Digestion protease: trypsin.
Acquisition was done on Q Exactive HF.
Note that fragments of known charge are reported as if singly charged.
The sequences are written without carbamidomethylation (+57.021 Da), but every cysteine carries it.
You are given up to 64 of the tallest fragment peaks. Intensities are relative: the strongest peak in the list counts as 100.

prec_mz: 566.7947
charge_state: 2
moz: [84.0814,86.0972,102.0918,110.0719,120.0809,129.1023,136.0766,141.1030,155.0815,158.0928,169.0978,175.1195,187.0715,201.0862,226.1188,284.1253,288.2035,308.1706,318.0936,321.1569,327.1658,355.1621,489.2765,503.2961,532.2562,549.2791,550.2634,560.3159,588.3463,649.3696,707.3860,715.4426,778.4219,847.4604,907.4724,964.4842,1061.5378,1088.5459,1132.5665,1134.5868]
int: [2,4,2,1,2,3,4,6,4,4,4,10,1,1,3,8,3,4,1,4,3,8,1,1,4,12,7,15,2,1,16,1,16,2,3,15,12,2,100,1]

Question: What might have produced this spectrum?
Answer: APGEAFGGALSR, fairly high, 90%

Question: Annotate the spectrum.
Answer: 707.39 -> y7; 778.42 -> y8; 964.48 -> y10; 560.32 -> y6; 1061.54 -> y11; 175.12 -> y1; 355.16 -> b4; 284.13 -> internal PGE; 141.10 -> a2; 169.10 -> b2; 86.10 -> immonium L/I; 155.08 -> internal PG; 158.09 -> y1-NH3; 907.47 -> y9; 327.17 -> a4; 226.12 -> b3; 120.08 -> immonium F; 503.30 -> y5; 187.07 -> internal GE; 201.09 -> internal EA